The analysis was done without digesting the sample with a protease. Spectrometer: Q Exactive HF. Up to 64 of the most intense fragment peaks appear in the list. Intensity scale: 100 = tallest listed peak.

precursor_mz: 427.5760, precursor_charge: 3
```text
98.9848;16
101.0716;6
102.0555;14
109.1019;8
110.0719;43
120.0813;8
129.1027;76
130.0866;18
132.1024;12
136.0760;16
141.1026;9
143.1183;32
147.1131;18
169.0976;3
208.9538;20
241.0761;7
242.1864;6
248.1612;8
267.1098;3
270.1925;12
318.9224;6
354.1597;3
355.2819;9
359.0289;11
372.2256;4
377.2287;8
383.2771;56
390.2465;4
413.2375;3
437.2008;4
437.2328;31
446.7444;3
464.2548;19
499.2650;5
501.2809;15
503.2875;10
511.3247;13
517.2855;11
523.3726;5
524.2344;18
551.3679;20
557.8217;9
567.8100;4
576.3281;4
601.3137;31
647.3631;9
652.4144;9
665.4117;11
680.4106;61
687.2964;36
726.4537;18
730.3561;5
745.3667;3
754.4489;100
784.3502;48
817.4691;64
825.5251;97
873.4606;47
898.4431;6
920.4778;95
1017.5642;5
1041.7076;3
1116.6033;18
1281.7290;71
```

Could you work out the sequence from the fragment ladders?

The precursor sits at m/z 427.5760 with charge 3+, so the neutral mass is 1279.706 Da.

y ions: C-terminus first, starting mass water plus a proton (19.018):
y1 147.1131: +128.0953 = K
y2 248.1612: +101.0481 = T
y4 464.2548: +216.0936 = perhaps C + L/I, or D + T, or E + S (order unknown)
y5 601.3137: +137.0589 = H
y6 730.3561: +129.0424 = E
y8 898.4431: +168.0870 = perhaps A + P (order unknown)
MH+ minus the last y ion: 382.27 = a gap, not read here

b series, reading in from the N-terminus, initial value a proton (1.007):
b2 270.1925: +269.1852 = perhaps L/I + R (order unknown)
b3 383.2771: +113.0846 = L/I
b5 551.3679: +168.0908 = perhaps A + P (order unknown)
b6 680.4106: +129.0427 = E
b7 817.4691: +137.0585 = H
b8 920.4778: +103.0087 = C
From the end of the b ladder to the whole peptide (MH+, less water): 342.23 = a gap, not read here

Given the precursor mass, the b ion at 920.4778 and the y ion at 248.1612 break bonds that are 113.08 apart: L/I

These singly charged ions give only part of the sequence: [gap 269.1852]L[gap 168.0908]EHCLTK. L stands for leucine or isoleucine, which have the same mass.

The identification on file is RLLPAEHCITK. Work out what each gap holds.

269.1852 Da is RL, whose residues add up to 269.185.
168.0908 Da is PA, whose residues add up to 168.090.
Total: 1279.707 Da calculated, 1279.706 Da from the precursor.

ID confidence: near certain
Fragment matches: 102.0555 (imm(E)); 110.0719 (imm(H)); 129.1027 (y1-H2O); 130.0866 (y1-NH3); 141.1026 (int. PA-CO); 147.1131 (y1); 169.0976 (int. PA); 241.0761 (int. HC); 248.1612 (y2); 267.1098 (int. EH); 270.1925 (b2); 354.1597 (int. HCI); 355.2819 (a3); 383.2771 (b3); 464.2548 (y4); 517.2855 (b9^2); 523.3726 (a5); 551.3679 (b5); 567.8100 (b10^2); 601.3137 (y5); 652.4144 (a6); 680.4106 (b6); 730.3561 (y6); 817.4691 (b7); 898.4431 (y8); 920.4778 (b8); 1116.6033 (b10-H2O)